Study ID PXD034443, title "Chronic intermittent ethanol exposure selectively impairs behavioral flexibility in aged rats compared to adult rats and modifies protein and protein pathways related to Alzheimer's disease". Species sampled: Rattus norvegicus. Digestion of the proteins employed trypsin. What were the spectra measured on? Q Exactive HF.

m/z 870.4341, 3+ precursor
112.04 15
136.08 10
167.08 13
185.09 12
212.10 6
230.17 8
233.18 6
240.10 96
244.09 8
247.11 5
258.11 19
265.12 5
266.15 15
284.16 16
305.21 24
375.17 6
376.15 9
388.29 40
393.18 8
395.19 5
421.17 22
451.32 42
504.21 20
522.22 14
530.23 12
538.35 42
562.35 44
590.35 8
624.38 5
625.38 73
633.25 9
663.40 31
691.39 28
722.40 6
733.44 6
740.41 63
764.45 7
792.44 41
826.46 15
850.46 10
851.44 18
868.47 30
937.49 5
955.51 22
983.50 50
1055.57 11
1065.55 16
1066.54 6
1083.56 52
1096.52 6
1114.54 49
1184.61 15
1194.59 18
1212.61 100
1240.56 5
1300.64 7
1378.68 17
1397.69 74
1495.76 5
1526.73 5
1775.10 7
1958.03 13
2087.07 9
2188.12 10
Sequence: [Acetyl]-SQYTEK[TMTpro]EPSVMDQDSSK[TMTpro]
Estimated confidence: confident
Mods: acetylation on the N-terminus, a TMTpro tag on K6 and a TMTpro tag on K17; Monoisotopic mass: 2608.2824 Da; Mass error: -0.7 ppm; Cleavages seen: 13 of 16; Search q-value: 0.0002; Species: Rattus norvegicus; Stretches of unproven order: S1-Q2, E5-K6, S9-V10
Assigned peaks:
Y immonium: 136.08
internal PS-18: 167.08
internal PS: 185.09
b2-18: 240.10
internal DQ: 244.09
internal YT-18: 247.11
b2: 258.11
internal YT: 265.12
internal PSV-18: 266.15
internal PSV: 284.16
cleaved tag: 305.21
a3: 393.18
b3: 421.17
y1: 451.32
b4-18: 504.21
b4: 522.22
internal PSVMD: 530.23
y2: 538.35
internal EK[TMTpro]: 562.35
y3: 625.38
b5-18: 633.25
internal TEK[TMTpro]: 663.40
internal EK[TMTpro]E: 691.39
y4-18: 722.40
y4: 740.41
internal TEK[TMTpro]E: 792.44
internal YTEK[TMTpro]: 826.46
y5-18: 850.46
y5-17: 851.44
y5: 868.47
y6: 983.50
a6: 1055.57
b6-18: 1065.55
b6-17: 1066.54
b6: 1083.56
y7-18: 1096.52
y7: 1114.54
a7: 1184.61
b7-18: 1194.59
b7: 1212.61
y9: 1300.64
b9-18: 1378.68
y10: 1397.69
b10: 1495.76
y11: 1526.73